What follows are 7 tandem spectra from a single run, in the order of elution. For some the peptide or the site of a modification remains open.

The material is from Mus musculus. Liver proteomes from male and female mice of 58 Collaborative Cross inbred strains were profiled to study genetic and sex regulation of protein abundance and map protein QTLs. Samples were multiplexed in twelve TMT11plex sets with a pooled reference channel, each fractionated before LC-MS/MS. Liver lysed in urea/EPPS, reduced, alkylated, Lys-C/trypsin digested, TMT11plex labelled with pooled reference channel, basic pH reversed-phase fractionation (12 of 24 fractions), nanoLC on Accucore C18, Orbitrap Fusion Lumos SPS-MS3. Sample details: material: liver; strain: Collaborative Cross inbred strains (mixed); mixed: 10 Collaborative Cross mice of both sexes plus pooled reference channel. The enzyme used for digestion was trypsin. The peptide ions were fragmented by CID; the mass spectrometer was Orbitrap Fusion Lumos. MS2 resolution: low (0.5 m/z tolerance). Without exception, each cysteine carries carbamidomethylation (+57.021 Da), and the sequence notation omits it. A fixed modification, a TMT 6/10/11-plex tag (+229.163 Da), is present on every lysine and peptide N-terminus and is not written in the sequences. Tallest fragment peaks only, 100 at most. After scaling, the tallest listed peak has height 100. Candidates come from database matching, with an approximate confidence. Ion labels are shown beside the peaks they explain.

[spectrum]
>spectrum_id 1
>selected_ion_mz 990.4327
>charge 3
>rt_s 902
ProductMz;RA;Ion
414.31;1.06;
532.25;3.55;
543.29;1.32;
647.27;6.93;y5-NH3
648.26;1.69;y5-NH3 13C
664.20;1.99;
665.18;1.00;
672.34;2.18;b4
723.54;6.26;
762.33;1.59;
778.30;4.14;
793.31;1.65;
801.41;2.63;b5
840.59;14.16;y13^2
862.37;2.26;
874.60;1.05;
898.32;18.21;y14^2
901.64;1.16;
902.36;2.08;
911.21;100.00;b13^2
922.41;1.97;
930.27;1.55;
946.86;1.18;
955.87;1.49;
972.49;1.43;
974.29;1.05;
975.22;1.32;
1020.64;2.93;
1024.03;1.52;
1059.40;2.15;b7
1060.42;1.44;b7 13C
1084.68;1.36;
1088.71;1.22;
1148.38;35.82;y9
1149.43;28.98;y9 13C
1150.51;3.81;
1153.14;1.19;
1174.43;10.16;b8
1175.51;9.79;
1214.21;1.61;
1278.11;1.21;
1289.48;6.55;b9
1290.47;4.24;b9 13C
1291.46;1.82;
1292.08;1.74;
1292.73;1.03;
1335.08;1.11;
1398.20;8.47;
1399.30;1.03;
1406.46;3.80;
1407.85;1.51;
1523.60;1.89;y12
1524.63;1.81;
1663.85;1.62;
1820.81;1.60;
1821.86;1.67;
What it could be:
1. ALEEEEEDDRPYDPEEEYNPDR picked at isotope +1 (98%)
Mods: only the fixed ones
Bond coverage: 7 of 21
Taxon: Mus musculus

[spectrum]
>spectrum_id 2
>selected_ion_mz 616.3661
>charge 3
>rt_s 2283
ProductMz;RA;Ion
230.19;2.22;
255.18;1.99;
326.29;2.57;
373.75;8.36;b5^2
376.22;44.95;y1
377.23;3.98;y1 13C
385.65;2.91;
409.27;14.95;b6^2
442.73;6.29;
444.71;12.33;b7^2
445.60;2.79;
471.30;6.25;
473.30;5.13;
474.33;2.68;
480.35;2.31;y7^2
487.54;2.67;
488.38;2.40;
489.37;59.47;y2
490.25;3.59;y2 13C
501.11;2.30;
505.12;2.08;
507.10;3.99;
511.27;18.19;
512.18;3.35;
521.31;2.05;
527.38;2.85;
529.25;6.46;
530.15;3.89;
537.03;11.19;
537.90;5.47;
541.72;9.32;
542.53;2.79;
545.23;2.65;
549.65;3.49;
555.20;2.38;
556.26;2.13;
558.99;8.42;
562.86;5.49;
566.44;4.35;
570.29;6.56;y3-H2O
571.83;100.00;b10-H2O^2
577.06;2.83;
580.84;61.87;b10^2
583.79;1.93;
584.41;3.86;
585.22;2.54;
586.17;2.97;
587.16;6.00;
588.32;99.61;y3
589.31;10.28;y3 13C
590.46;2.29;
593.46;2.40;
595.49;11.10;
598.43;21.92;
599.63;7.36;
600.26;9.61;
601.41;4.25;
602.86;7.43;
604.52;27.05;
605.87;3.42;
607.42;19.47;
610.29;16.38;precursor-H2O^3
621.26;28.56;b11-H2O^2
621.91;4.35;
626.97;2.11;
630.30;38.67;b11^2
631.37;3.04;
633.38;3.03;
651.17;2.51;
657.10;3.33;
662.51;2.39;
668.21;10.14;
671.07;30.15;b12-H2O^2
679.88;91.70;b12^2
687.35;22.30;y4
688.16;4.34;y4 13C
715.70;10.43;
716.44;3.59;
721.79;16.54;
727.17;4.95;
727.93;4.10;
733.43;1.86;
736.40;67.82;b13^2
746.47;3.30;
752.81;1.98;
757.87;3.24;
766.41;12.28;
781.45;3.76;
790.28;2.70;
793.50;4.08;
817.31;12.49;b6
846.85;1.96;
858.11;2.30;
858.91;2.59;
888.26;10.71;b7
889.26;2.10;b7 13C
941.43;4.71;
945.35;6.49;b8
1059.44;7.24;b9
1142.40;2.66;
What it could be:
1. TAACLAAGNTVVIK (99%)
Mods: only the fixed ones
Precursor mass error: +0.7 ppm
Bond coverage: 9 of 13
Taxon: Mus musculus

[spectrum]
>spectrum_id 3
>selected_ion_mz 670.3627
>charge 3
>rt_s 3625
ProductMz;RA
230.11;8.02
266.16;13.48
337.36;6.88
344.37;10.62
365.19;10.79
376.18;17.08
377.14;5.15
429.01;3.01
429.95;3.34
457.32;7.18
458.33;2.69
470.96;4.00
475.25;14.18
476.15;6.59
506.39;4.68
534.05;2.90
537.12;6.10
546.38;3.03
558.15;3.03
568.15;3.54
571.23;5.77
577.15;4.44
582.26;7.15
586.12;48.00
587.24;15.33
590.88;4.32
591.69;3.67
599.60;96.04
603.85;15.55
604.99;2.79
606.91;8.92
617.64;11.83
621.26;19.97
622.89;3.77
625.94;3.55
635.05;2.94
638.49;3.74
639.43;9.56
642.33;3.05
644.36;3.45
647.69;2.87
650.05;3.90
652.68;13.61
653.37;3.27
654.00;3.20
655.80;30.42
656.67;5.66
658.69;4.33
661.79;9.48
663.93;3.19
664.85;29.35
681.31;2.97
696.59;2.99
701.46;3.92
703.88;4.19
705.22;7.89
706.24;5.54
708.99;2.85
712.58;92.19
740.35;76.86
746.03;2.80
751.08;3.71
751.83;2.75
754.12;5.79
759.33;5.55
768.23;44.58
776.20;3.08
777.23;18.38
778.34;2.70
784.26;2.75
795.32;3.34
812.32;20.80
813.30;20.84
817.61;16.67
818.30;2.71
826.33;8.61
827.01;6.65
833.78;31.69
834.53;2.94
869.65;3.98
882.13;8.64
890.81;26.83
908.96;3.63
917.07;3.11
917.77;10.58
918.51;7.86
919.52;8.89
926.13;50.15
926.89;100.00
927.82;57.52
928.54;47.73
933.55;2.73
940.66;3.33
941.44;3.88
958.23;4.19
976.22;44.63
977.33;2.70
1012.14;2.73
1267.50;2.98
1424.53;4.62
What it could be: not identified

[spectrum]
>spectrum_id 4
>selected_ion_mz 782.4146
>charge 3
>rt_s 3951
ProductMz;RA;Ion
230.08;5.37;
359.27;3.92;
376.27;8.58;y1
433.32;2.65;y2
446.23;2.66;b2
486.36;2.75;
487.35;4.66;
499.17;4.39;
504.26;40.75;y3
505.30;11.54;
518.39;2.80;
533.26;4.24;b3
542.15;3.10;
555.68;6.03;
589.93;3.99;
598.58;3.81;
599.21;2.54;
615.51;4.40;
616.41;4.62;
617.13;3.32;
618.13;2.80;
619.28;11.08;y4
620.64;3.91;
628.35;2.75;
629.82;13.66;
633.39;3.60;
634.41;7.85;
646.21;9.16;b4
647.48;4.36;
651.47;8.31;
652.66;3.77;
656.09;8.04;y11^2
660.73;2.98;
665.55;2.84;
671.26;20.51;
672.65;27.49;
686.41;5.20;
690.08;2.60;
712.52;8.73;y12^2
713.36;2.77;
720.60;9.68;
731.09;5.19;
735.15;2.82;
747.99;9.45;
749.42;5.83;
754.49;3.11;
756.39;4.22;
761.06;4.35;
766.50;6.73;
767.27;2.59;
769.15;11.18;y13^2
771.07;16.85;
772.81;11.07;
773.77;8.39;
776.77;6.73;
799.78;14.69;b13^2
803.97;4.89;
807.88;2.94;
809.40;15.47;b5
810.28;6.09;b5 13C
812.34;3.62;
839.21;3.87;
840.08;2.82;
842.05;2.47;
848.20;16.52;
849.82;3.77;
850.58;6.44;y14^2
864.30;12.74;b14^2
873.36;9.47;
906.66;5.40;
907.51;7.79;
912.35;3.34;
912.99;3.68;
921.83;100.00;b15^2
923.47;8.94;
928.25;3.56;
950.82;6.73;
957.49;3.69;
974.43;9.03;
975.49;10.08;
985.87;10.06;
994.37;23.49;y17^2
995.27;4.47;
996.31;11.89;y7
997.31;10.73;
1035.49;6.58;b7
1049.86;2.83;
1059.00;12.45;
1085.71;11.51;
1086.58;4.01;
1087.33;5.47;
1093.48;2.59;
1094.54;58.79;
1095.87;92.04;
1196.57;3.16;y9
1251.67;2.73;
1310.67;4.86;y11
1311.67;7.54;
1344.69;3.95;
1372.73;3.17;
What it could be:
1. ESSIYLIGGSIPEEDAGK with a sodium ion in place of a proton (+21.982 Da) (unlocalised) (90%)
Taxon: Mus musculus

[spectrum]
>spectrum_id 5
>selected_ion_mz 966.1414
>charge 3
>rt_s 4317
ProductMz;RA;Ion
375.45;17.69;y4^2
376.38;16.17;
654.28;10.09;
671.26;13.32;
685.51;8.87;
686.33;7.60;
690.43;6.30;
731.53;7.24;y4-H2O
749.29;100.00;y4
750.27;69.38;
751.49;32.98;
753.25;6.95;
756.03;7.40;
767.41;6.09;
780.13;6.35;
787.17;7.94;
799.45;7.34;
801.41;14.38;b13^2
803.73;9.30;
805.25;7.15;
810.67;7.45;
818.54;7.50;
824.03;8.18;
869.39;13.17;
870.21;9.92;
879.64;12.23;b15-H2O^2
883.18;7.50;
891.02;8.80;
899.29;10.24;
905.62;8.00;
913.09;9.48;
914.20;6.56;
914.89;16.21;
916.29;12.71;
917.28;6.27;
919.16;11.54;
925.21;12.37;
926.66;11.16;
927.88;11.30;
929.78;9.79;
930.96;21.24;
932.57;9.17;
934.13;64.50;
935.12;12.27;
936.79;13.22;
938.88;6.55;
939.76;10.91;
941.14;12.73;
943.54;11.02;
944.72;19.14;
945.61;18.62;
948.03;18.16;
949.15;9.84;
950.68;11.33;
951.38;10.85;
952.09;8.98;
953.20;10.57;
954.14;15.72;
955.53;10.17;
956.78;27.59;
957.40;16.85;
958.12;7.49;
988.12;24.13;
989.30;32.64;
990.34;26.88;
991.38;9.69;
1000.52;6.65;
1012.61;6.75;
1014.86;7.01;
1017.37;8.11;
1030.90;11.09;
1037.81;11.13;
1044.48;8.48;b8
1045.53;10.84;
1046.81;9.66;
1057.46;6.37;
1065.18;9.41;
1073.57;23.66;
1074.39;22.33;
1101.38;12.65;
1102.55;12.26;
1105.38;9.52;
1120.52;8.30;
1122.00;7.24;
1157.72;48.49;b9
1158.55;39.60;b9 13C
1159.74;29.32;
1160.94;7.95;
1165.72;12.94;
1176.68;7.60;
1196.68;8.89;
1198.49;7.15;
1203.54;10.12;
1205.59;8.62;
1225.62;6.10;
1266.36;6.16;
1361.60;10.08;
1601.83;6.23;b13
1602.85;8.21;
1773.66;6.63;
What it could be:
1. GLGLESEELPSQ[+0.9840]MSSADWPEM[+15.9949]K (50%)
2. another sequence or form (50%)

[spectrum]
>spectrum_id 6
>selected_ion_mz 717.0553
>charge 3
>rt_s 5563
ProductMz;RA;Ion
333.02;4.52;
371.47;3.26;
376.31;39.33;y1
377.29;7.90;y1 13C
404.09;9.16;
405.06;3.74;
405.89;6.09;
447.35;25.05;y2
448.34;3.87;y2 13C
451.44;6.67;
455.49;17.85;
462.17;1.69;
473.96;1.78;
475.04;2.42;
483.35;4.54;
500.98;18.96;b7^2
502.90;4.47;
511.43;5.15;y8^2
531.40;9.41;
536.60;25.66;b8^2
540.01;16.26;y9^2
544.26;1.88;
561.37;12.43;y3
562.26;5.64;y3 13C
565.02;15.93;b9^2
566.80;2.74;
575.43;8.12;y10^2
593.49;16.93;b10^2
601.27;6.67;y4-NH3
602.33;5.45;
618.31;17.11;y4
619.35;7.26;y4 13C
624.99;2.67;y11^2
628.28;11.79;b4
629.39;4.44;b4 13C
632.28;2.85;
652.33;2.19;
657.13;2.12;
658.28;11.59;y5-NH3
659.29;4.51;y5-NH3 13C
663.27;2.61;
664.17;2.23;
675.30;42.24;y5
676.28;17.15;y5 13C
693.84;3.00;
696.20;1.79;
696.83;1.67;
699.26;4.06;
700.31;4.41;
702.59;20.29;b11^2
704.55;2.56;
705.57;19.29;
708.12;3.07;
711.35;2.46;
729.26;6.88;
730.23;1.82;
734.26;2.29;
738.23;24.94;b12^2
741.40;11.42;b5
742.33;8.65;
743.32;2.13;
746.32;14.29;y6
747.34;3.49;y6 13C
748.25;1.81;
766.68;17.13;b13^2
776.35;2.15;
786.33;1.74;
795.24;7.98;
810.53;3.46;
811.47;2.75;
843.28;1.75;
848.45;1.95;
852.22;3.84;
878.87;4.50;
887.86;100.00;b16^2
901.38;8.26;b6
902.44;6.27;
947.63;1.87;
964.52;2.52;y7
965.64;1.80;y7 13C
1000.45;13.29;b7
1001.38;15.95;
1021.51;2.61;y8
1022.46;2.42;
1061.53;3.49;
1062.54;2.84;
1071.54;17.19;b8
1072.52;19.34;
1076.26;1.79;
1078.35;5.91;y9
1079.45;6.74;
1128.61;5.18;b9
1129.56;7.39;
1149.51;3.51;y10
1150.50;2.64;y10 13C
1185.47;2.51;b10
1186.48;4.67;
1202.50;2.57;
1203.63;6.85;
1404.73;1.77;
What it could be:
1. VDAILCVAGGW[+31.9898]AGGNAK (90%)
Mods: dioxidation on W11
Precursor mass error: +1.7 ppm
Bond coverage: 13 of 16
Taxon: Mus musculus

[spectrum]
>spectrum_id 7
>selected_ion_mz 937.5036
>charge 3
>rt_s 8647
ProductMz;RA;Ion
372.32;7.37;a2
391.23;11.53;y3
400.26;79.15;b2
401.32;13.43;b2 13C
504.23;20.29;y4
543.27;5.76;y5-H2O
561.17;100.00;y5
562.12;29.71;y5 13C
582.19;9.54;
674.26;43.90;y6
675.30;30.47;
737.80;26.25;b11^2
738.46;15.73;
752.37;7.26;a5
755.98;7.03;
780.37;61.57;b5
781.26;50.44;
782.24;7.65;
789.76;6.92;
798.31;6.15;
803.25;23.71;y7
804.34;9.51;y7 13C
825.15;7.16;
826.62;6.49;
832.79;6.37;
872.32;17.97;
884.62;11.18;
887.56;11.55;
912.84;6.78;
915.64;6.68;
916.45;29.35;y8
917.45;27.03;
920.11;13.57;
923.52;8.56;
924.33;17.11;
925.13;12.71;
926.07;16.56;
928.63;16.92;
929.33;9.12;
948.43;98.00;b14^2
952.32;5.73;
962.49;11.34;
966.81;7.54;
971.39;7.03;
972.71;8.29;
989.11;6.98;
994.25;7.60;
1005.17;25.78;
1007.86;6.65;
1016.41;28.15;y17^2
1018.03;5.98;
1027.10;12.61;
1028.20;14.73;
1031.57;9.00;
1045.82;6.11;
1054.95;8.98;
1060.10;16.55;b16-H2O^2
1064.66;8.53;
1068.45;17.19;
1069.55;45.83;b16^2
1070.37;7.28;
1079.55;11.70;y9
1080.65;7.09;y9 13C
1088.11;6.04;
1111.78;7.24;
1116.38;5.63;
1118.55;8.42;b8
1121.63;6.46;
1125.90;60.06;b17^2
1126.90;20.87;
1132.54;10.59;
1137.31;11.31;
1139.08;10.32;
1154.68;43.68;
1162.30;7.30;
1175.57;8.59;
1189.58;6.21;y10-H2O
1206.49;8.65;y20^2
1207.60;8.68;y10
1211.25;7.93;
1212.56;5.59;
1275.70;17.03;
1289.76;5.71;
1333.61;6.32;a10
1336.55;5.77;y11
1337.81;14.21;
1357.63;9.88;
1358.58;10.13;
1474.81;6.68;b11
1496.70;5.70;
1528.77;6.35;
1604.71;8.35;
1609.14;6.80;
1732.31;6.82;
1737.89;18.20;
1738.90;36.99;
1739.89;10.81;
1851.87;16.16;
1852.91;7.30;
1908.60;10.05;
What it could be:
1. GLPPWPQLN[+0.9840]QLEQYLEIGLESR (60%)
2. GLPPWPQLNQ[+0.9840]LEQYLEIGLESR (35%)
These differ only in where the modification sits.
Taxon: Mus musculus